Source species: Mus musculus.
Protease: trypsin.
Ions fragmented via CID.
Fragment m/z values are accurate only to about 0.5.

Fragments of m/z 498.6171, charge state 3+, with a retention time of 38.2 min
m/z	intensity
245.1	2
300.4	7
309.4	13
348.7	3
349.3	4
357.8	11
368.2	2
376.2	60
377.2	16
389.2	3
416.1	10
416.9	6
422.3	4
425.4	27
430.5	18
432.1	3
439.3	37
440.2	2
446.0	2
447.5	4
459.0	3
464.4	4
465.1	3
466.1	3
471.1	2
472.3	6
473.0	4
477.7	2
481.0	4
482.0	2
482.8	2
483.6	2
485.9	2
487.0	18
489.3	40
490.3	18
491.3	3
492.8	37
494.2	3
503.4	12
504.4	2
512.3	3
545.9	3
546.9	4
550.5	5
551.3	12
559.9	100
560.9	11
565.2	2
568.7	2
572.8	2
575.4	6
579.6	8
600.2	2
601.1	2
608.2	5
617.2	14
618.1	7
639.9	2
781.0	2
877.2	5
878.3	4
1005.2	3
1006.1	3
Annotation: b4++ or y3++ = 309.4, b5++ = 357.8, y1+ = 376.2, y1+ isotope = 377.2, y5++ or b6++ = 439.3, y2+ = 489.3, y2+ isotope = 490.3, p-H2O+++ = 492.8, b7++ = 503.4, b8++ = 559.9, y3+ or b4+ = 617.2, b7+ = 1005.2
Best candidate: (tmt)-SQDGPYQIK(tmt), 0.99
Mods: a TMT 6/10/11-plex tag on the N-terminus and a TMT 6/10/11-plex tag on K9
Calculated mass: 1492.8291 Da
Precursor mass error: +0.2 ppm
Bond coverage: 3 of 8
From protein: Receptor-type tyrosine-protein phosphatase S (Ptprs, B0V2N1)
Location: 358-366
Protein's organism: Mus musculus